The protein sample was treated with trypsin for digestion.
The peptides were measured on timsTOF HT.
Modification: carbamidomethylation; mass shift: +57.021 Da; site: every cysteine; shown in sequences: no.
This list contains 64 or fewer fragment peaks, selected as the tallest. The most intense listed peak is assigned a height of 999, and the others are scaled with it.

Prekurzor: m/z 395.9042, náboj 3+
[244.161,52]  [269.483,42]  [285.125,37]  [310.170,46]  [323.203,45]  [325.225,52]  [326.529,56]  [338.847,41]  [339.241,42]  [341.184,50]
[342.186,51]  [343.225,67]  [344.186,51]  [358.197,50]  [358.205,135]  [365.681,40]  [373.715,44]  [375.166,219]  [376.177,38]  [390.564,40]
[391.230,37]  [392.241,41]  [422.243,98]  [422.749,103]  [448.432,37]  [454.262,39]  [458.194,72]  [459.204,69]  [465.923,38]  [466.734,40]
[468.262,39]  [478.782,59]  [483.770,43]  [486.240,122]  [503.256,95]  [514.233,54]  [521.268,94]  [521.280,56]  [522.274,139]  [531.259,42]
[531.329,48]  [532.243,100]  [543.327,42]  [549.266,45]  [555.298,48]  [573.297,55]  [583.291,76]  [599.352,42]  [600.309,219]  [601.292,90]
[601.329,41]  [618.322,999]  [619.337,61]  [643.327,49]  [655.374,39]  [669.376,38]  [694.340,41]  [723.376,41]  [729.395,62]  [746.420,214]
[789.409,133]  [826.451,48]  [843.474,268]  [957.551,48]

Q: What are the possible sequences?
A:
1. TKLPKPYNPK (confidence 0.99)

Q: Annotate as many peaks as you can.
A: 618.322 is y5; 843.474 is y7; 375.166 is PYN internal; 746.420 is y6; 358.205 is y3; 422.243 is y7++; 521.268 is y4; 601.292 is y5-NH3; 729.395 is y6-NH3; 478.782 is y8++; 244.161 is y2; 325.225 is b3-H2O; 341.184 is y3-NH3; 826.451 is y7-NH3; 373.715 is y6++; 339.241 is KLP internal

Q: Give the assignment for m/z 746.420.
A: The signal at m/z 746.420 corresponds to y6, namely the last 6 residues (KPYNPK), charge 1+.

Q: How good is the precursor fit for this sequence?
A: The m/z should be 395.9045 in theory, so the error is -0.8 ppm.